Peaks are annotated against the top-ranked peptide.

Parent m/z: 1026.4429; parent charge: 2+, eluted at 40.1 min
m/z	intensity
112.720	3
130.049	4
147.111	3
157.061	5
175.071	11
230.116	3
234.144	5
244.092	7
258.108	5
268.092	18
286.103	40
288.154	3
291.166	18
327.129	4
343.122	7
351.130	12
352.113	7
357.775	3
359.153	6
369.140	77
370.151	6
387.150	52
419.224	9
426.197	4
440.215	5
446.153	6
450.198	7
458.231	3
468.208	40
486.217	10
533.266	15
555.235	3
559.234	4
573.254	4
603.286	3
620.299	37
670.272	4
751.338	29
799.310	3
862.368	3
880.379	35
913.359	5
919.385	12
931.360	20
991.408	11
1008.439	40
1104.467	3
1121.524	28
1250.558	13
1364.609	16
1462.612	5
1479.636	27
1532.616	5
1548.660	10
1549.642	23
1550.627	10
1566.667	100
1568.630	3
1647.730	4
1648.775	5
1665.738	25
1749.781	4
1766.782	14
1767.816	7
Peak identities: y1 (147.111), y2 (234.144), y3 (291.166), y4 (419.224), y5 (533.266), y6 (620.299), y7 (751.338), y8 (880.379), y9 (1008.439), y10 (1121.524), y11 (1250.558), y12 (1364.609), y13 (1479.636), y14 (1566.667), y15 (1665.738), y16 (1766.782), b2 (286.103), b3 (387.150), b4 (486.217), b5 (573.254), b8 (931.360), y8-H2O (862.368), y9-NH3 (991.408), y13-NH3 (1462.612), y14-H2O (1548.660), y14-NH3 (1549.642), y15-H2O (1647.730), b2-H2O (268.092), b3-H2O (369.140), b4-H2O (468.208), b5-H2O (555.235), b6-H2O (670.272), b8-H2O (913.359), a1 (130.049), a2 (258.108), a3 (359.153), int. NE (244.092), int. TVS (288.154), int. SDNE (446.153)
Likeliest peptide: [Acetyl]-DQTVSDNELQEMSNQGSK (confident, 99%)
Modified residues: acetylation on the N-terminus | Molecular formula: C80H130N24O37S | Theoretical neutral mass: 2050.8749 Da | Taxon: Homo sapiens | Observed mass: 2050.871 Da

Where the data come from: The material is from Homo sapiens. The method of fragmentation was HCD.